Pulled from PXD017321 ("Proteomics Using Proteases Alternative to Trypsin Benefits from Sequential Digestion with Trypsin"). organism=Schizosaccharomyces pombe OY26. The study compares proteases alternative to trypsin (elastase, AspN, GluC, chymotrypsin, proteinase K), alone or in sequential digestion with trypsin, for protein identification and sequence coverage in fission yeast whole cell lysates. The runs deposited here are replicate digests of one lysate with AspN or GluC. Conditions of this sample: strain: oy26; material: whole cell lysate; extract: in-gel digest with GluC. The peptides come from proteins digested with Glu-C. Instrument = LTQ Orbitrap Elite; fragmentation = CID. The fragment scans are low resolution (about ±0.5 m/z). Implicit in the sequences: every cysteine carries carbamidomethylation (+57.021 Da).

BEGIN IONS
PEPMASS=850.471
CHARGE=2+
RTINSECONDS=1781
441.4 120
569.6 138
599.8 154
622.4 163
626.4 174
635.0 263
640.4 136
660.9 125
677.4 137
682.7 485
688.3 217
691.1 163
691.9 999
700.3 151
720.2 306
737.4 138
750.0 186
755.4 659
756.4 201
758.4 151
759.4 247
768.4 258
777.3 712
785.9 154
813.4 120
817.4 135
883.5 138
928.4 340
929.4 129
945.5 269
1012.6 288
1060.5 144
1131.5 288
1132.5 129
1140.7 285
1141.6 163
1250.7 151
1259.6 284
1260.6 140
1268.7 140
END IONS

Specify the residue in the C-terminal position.
The residue is glutamate (E).

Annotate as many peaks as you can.
y6 at 688.3; y7 +E at 817.4; y8 +Q at 945.5; y9 +D at 1060.5; y10 +A at 1131.5; y11 +K at 1259.6; y13(2+) +KK at 758.4; b4 at 441.4; b6 +KA at 640.4; b7 +D at 755.4; b8 +Q at 883.5; b9 +E at 1012.6; b10 +K at 1140.7; b11 +Q at 1268.7; b11(2+) at 635.0; b12(2+) +I at 691.9; b13(2+) +G at 720.2; b14(2+) +N at 777.3; y8-NH3 at 928.4; b6-H2O at 622.4; b7-H2O at 737.4; b11-H2O at 1250.7; b7+i at 756.4; y8-NH3+i at 929.4; y10+i at 1132.5; b10+i at 1141.6; y11+i at 1260.6

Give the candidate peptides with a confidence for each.
ALKKKADQEKQIGNE
Conf.: secure, 99%

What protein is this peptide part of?
Heat shock protein sti1 homolog (sti1, Q9USI5), residues 260 to 274.

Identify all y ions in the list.
y6, y7, y8, y9, y10, y11 and y13.

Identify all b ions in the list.
b4, b6, b7, b8, b9, b10, b11, b12, b13 and b14.

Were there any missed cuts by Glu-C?
Total missed: 1 (after E9).